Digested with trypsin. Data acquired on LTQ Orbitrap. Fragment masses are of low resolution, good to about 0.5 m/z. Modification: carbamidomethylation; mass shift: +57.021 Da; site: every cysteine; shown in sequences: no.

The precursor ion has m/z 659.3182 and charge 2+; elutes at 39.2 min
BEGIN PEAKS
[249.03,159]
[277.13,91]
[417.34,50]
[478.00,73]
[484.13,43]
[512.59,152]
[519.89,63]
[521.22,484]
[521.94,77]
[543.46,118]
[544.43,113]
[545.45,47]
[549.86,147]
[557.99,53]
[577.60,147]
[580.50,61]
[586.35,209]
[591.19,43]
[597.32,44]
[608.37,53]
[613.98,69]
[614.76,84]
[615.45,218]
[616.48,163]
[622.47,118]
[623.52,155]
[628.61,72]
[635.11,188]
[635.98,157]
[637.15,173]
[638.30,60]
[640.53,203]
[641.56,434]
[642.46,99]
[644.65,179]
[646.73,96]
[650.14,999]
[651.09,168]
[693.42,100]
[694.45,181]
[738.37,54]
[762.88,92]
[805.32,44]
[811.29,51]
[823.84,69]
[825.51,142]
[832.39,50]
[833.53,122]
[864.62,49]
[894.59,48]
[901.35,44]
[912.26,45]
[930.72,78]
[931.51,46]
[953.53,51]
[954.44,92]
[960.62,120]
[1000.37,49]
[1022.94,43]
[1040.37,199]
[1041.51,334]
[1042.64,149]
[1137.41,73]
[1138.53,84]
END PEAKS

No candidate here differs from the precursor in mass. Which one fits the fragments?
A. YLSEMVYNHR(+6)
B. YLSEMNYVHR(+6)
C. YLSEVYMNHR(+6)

It's B: YLSEMNYVHR(+6).

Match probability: 0.99
Assignments: a2 = 249.03; b2 = 277.13; y3 = 417.34; y7++ = 478.00; y8++ = 521.22; y4 = 580.50; precursor-H2O++ = 650.14; y5 = 694.45; b6 = 738.37; y6 = 825.51; b7 = 901.35; y7 = 954.44; b8 = 1000.37; y8 = 1041.51; y8 M+1 = 1042.64